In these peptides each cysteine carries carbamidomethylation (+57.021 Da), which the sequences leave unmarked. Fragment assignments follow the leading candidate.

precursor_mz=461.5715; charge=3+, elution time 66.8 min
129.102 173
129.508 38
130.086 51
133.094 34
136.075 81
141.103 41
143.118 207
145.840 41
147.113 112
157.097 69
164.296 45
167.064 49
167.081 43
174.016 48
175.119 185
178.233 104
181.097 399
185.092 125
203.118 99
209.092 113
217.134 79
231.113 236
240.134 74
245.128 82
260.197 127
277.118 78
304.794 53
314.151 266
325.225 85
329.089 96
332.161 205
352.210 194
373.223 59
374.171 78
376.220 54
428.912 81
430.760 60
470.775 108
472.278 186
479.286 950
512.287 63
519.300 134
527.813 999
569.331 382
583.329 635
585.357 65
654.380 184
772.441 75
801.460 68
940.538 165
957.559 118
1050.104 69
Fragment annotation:
175.119: y1
373.223: y3
430.760: y7++
957.559: y8
479.286: y8++
527.813: y9++
352.210: y9+++
329.089: b2
512.287: y4-NH3
772.441: y6-NH3
940.538: y8-NH3
470.775: y8-NH3++
519.300: y9-NH3++
569.331: y10-H3PO4++
231.113: b2-H3PO4
428.912: precursor-H3PO4+++
Candidate: FT(ph)PPAFIRPTR
Estimated probability: 99%
Other contenders: none found
Modifications: phosphorylation on T2
Calculated monoisotopic mass: 1381.6908 Da
Mass error: +1.4 ppm
Matched intensity: 48%
Protein: PHD finger protein 24 (Phf24, Q80TL4)
Position in protein: 99-109
Protein's organism: Mus musculus
Residues the ladder does not order: F1-T2, A5-R8, P9-T10

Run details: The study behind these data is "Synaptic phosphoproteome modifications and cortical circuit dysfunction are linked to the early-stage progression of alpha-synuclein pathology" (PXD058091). The sample is from Mus musculus. Sample conditions: strain: C57; material: sensorimotor cortex homogenate; treatment: monomeric alpha-synuclein (control); time: 3 months post-injection; extract: phosphopeptide enrichment (PolyMAC). The digesting enzyme was trypsin. Acquisition: HCD on Orbitrap Fusion Lumos.